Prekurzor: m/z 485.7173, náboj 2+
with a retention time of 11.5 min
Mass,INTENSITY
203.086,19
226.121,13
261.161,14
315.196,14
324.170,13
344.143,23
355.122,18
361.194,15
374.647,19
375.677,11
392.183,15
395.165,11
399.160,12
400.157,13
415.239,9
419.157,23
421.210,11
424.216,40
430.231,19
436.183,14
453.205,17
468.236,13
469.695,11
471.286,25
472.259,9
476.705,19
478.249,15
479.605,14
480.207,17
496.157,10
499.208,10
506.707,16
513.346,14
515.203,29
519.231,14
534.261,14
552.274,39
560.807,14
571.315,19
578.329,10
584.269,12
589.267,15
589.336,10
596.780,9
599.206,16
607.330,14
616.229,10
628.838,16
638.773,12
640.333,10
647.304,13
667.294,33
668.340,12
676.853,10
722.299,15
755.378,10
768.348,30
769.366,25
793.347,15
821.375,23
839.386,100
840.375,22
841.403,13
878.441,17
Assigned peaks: 203.09 [b2], 419.16 [b4], 424.22 [y3], 534.26 [y4-18], 552.27 [y4], 667.29 [y5], 768.35 [y6], 821.38 [y7-18], 839.39 [y7]
Assignment: MATDQYNK
Match confidence: very high, 99%
Other possibilities: none
PTMs: none
Molecular formula: C40H63N11O15S
Matched intensity: 29%
Bond coverage: 5 of 7

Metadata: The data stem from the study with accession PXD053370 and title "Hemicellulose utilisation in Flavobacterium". The sample is from Flavobacterium sp. F52. Sample details: material: whole cells; medium: minimal A medium with glucose. The digestion used trypsin. The mass spectrometer used for acquisition was Orbitrap Fusion.